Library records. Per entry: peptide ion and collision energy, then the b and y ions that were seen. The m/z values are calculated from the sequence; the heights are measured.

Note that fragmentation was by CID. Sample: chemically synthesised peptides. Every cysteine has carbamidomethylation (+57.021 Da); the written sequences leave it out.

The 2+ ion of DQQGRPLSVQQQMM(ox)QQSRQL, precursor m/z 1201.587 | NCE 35
372.151 1 b3
416.262 1 y3
429.173 1 b4
503.294 2 y4
555.289 1 b10++
585.274 5 b5
631.352 2 y5
647.306 1 y10++
682.327 1 b6
683.347 1 b12++
711.335 1 y11++
759.411 3 y6
795.411 3 b7
804.385 1 y13++
822.385 1 b14++
882.443 1 b8
886.414 1 b15++
906.446 1 y7
909.453 2 y15++
950.444 1 b16++
981.511 4 b9
987.504 1 y16++
1016.015 1 y17++
1037.487 2 y8
1072.010 7 b18++
1080.044 3 y18++
1109.570 4 b10
1136.040 16 b19++
1144.073 100 y19++
1165.545 3 y9
1237.628 2 b11
1293.604 1 y10
1365.687 2 b12
1421.662 2 y11
1496.727 4 b13
1520.731 1 y12
1607.763 1 y13
1643.763 1 b14
1720.847 1 y14
1771.821 1 b15
1817.900 6 y15
1899.880 1 b16
1986.912 1 b17

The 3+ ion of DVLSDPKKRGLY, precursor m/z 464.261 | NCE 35
182.081 22 y1
215.103 68 b2
254.648 1 y4++
295.165 1 y2
318.695 2 y5++
328.187 12 b3
352.187 2 y3
378.200 1 b7++
382.742 15 y6++
415.219 4 b4
442.248 18 b8++
488.782 8 y8++
508.288 2 y4
520.298 26 b9++
530.246 12 b5
532.298 100 y9++
548.809 4 b10++
605.351 14 b11++
627.298 2 b6
636.383 5 y5
638.375 2 y11++
755.393 1 b7
764.478 5 y6
861.531 1 y7
883.488 1 b8
976.557 1 y8
1063.589 1 y9

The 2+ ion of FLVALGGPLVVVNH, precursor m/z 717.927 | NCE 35
261.160 5 b2
270.120 2 y2
360.228 5 b3
369.188 5 y3
389.235 1 y7++
431.265 11 b4
446.256 2 y9++
468.257 17 y4
502.798 3 y10++
538.317 2 y11++
544.349 28 b5
567.325 3 y5
587.851 15 y12++
601.371 18 b6
658.392 11 b7
680.409 1 y6
755.445 1 b8
777.462 21 y7
834.483 35 y8
868.529 2 b9
891.505 100 y9
967.598 16 b10
1004.589 19 y10
1066.666 6 b11
1075.626 14 y11
1165.734 2 b12
1174.694 3 y12
1279.777 1 b13

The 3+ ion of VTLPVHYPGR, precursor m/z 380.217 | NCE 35
116.574 1 y2++
165.100 1 y3++
175.119 1 y1
201.123 37 b2
232.140 1 y2
314.207 9 b3
329.193 11 y3
411.260 1 b4
454.255 1 b8++
482.766 1 b9++
492.257 9 y4
510.329 1 b5
520.288 100 y9++
629.315 4 y5
647.388 1 b6
728.384 1 y6
810.451 1 b7
825.437 2 y7
938.521 1 y8

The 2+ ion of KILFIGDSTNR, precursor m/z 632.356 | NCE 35
242.186 6 b2
289.162 1 y2
308.215 1 b5++
325.149 1 y6++
355.270 9 b3
381.691 1 y7++
390.210 4 y3
394.239 1 b7++
455.225 1 y8++
477.242 56 y4
488.279 1 b9++
502.339 17 b4
511.767 2 y9++
545.301 1 b10++
568.309 3 y10++
592.269 12 y5
615.423 51 b5
649.290 95 y6
672.444 6 b6
762.374 62 y7
787.471 35 b7
874.503 2 b8
909.442 73 y8
975.551 1 b9
1022.527 100 y9
1089.594 3 b10
1135.611 37 y10

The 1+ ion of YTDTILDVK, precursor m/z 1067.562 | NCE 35
361.208 29 y3
380.145 15 b3
474.292 76 y4
481.193 27 b4
587.376 8 y5
594.277 54 b5
688.424 73 y6
707.361 31 b6
803.451 27 y7
822.388 100 b7
904.499 11 y8
921.456 69 b8

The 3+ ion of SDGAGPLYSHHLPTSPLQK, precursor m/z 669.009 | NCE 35
203.066 2 b2
243.158 1 y4++
260.088 6 b3
275.171 1 y2
331.125 4 b4
337.198 1 y6++
385.724 11 y7++
388.146 3 b5
388.255 3 y3
442.266 2 y8++
485.199 5 b6
485.308 5 y4
493.222 7 b10++
510.795 4 y9++
561.752 3 b11++
572.340 2 y5
579.325 3 y10++
598.283 3 b7
618.294 46 b12++
622.841 8 y11++
673.388 1 y6
704.373 13 y12++
717.344 1 b14++
760.860 3 b15++
760.915 3 y13++
761.346 5 b8
770.441 49 y7
809.386 60 b16++
809.441 60 y14++
837.952 100 y15++
848.378 4 b9
865.928 3 b17++
873.470 12 y16++
883.525 8 y8
901.981 40 y17++
929.958 6 b18++
959.495 3 y18++
985.437 1 b10
1020.584 2 y9
1122.496 1 b11
1157.643 1 y10
1235.580 2 b12
1244.675 1 y11
1407.738 1 y12
1433.681 1 b14
1520.713 1 b15
1520.822 1 y13

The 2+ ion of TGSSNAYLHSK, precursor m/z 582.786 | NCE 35
159.076 1 b2
234.145 33 y2
246.108 9 b3
324.179 3 y5++
333.140 4 b4
371.204 56 y3
416.719 8 y7++
447.183 7 b5
460.235 23 y8++
466.217 9 b9++
484.288 62 y4
503.751 100 y9++
509.733 1 b10++
518.221 16 b6
532.262 49 y10++
647.351 89 y5
681.284 9 b7
718.388 61 y6
794.368 15 b8
832.431 51 y7
919.463 42 y8
931.427 69 b9
1006.495 25 y9
1018.459 18 b10
1063.517 3 y10

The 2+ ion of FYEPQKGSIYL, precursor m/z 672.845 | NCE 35
295.165 37 y2
311.139 37 b2
397.198 1 b6++
408.249 4 y3
440.182 39 b3
453.258 6 y8++
469.224 3 b8++
495.281 5 y4
517.779 10 y9++
537.234 2 b4
552.303 4 y5
599.311 3 y10++
607.298 45 b10++
665.293 3 b5
680.398 3 y6
793.388 4 b6
808.456 1 y7
850.409 2 b7
905.509 100 y8
937.441 10 b8
1034.552 25 y9
1050.526 78 b9
1197.615 1 y10
1213.589 7 b10

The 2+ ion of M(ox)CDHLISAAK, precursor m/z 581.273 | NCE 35
218.150 28 y2
245.155 2 y5++
289.187 13 y3
301.697 3 y6++
308.073 27 b2
337.125 2 b5++
370.227 14 y7++
376.219 94 y4
393.667 2 b6++
423.100 24 b3
437.183 8 b7++
472.702 30 b8++
489.303 100 y5
507.755 26 y9++
508.220 28 b9++
560.159 93 b4
602.387 46 y6
673.243 43 b5
739.446 69 y7
786.327 85 b6
854.473 80 y8
873.359 18 b7
944.396 45 b8
1014.504 21 y9
1015.434 81 b9

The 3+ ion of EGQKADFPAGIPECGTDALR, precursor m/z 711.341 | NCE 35
222.116 1 b4++
288.161 1 y5++
288.203 1 y2
315.130 1 b3
315.148 1 b6++
359.240 2 y3
396.687 2 y7++
437.209 2 b8++
443.225 2 b4
461.208 2 y8++
472.727 3 b9++
474.267 4 y4
501.238 21 b10++
509.735 100 y9++
514.262 3 b5
557.780 51 b11++
566.277 3 y10++
575.315 1 y5
594.788 4 y11++
606.306 3 b12++
629.289 7 b6
630.306 5 y12++
632.336 8 y6
670.828 5 b13++
678.832 16 y13++
750.843 2 b14++
752.367 3 y14++
776.357 6 b7
779.354 3 b15++
792.367 6 y7
809.880 3 y15++
829.878 2 b16++
845.399 2 y16++
873.410 2 b8
887.391 2 b17++
909.446 2 y17++
921.409 5 y8
922.910 3 b18++
944.447 10 b9
979.452 3 b19++
1001.469 19 b10
1018.462 77 y9
1114.553 38 b11
1131.546 1 y10
1188.568 1 y11
1211.605 1 b12
1340.648 1 b13

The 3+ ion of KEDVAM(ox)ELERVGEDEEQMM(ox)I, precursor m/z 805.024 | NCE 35
236.624 1 b4++
258.145 1 b2
272.142 1 b5++
279.137 7 y2
373.172 1 b3
410.178 5 y3
410.181 5 b7++
466.723 1 b8++
472.240 3 b4
531.245 1 b9++
538.236 4 y4
543.277 3 b5
609.295 6 b10++
658.829 15 b11++
667.279 7 y5
676.795 6 y11++
687.340 4 b12++
690.313 12 b6
741.316 12 y12++
751.861 18 b13++
796.322 16 y6
809.375 2 b14++
819.355 3 b7
862.379 2 y14++
873.896 14 b15++
911.349 4 y7
932.439 2 b8
935.897 4 y15++
938.417 19 b16++
971.416 4 y16++
1002.447 61 b17++
1040.391 3 y8
1061.482 3 b9
1067.967 100 b18++
1078.463 5 y18++
1097.413 6 y9
1141.485 37 b19++
1142.984 13 y19++
1196.481 2 y10
1217.583 2 b10
1316.651 1 b11
1352.582 1 y11
1373.673 1 b12
1481.625 1 y12